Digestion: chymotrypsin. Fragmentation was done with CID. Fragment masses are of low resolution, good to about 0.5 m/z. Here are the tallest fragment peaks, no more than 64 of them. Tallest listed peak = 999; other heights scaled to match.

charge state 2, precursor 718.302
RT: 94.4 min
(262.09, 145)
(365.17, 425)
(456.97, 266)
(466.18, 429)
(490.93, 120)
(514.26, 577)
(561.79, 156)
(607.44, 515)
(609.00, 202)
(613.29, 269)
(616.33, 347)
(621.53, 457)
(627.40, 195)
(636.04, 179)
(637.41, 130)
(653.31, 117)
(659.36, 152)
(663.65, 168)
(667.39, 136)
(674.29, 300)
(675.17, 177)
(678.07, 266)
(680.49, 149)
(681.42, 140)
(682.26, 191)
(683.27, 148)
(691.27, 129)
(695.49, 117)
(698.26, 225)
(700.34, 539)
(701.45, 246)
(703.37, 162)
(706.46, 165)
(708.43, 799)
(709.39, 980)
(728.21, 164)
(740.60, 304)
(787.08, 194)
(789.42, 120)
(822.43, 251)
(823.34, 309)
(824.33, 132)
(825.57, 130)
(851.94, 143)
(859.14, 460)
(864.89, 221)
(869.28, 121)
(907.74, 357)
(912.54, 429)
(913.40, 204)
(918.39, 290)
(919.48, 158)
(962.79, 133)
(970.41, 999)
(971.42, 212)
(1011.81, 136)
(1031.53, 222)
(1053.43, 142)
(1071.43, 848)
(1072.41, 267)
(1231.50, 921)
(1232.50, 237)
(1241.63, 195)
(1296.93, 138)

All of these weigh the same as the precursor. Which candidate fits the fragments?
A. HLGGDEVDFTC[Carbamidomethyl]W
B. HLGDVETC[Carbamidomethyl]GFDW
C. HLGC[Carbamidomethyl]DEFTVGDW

A
Count of matched b and y ions: 11 for A, 4 for B and 3 for C.

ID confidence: very high
Fragment annotation: [(466.18, "y3"), (613.29, "y4"), (728.21, "y5"), (1071.43, "y8"), (708.43, "b7"), (823.34, "b8"), (970.41, "b9"), (1231.50, "b11"), (616.33, "b11 2+"), (365.17, "y2 or b4"), (1053.43, "b10-H2O or y8-H2O"), (709.39, "p-H2O 2+"), (824.33, "b8 13C"), (971.42, "b9 13C"), (1072.41, "y8 13C"), (1232.50, "b11 13C")]